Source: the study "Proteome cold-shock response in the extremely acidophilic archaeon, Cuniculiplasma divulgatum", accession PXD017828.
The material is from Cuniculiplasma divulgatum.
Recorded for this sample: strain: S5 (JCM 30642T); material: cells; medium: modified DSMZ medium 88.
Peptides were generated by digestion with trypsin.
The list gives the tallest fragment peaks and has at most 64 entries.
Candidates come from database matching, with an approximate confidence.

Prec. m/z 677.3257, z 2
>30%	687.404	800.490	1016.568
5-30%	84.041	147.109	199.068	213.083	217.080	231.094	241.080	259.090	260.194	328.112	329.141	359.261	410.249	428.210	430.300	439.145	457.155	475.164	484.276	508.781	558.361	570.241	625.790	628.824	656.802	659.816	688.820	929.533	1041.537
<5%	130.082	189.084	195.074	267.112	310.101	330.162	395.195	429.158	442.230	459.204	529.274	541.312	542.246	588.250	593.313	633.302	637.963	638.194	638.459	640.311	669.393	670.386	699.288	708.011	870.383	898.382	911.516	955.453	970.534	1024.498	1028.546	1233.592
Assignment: GDVC[Carbamidomethyl]GPVNAPPTVA
Estimated probability: 35%
Peak identities:
484.276: y5
870.383: b9